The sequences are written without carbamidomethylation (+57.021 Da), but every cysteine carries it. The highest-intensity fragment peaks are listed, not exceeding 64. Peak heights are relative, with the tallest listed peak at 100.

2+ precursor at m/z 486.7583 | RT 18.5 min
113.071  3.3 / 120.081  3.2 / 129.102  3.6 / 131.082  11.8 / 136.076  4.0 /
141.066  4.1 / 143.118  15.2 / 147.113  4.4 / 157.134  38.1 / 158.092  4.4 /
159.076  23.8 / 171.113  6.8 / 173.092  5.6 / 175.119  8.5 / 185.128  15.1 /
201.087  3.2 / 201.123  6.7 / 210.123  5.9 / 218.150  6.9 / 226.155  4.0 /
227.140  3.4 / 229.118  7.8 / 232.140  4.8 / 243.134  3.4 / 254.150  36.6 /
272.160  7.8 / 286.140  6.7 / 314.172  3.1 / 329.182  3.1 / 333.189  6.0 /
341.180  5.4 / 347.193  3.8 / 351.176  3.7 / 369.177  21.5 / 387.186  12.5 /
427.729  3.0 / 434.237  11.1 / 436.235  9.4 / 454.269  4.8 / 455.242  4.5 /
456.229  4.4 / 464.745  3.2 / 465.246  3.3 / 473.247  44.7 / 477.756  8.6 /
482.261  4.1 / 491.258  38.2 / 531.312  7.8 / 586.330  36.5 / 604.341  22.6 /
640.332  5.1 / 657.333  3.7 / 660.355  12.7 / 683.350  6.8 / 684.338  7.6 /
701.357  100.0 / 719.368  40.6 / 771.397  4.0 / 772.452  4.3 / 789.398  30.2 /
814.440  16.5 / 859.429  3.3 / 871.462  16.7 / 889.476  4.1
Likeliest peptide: TGIDLGT(-18.01)TGR (45%); or TGID(-18.01)LGTTGR (25%)
Localization is not certain.
Ions assigned (first sequence):
| m/z | ion |
|---|---|
| 701.357 | y7 |
| 473.247 | y5 |
| 254.150 | b3-18 |
| 586.330 | y6 |
| 159.076 | b2 |
| 369.177 | b4-18 |
| 871.462 | y9 |
| 814.440 | y8 |
| 143.118 | internal GI-28 |
| 387.186 | b4 |
| 131.082 | a2 |
| 436.235 | y9(2+) |
| 477.756 | precursor-18(2+) |
| 175.119 | y1 |
| 272.160 | b3 |
| 229.118 | internal ID |
| 683.350 | y7-18 |
| 171.113 | internal GI |
| 286.140 | internal GID |
| 201.123 | internal ID-28 |
| 333.189 | y3 |
| 640.332 | b7 |
| 232.140 | y2 |
| 158.092 | y1-17 |
| 482.261 | b5-18 |
| 141.066 | b2-18 |

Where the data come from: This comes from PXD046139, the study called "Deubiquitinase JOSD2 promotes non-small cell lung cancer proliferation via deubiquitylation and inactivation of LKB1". Sample organism: Homo sapiens. The study asks how the deubiquitinase JOSD2 promotes non-small cell lung cancer growth, and it identifies LKB1 as a substrate whose kinase activity JOSD2 suppresses. Sample details: material: cell lysate affinity pull-down. The proteins underwent trypsin digestion. Measured on Q Exactive Plus (HCD).